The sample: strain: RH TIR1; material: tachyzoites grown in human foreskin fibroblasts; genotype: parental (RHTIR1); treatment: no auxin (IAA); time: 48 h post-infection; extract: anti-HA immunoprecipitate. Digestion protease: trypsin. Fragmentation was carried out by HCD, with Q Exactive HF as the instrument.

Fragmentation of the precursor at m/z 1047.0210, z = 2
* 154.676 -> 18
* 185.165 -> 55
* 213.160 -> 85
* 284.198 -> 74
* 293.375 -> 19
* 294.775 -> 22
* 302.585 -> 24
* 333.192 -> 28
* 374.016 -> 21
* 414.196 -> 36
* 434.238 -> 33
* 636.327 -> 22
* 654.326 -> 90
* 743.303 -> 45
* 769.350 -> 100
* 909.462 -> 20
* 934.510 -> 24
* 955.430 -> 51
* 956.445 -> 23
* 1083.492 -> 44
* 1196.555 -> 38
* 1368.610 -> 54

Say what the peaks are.
y2 +WK = 333.192, y3 +T = 434.238, y5 +GY = 654.326, y6 +N[+0.9840] = 769.350, y7 +W = 955.430, y9 +GA = 1083.492, y10 +L = 1196.555, y12 +GD = 1368.610, b2 +LV = 213.160, b3 +A = 284.198, a2 = 185.165, internal ALND = 414.196

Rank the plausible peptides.
LVALNDVGDLGAWN[+0.9840]GYTWK, 99%

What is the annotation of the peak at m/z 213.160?
The ion observed at m/z 213.160 is b2. It represents the first 2 residues (LV), charge 1+.

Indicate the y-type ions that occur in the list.
y2, y3, y5, y6, y7, y9, y10 and y12.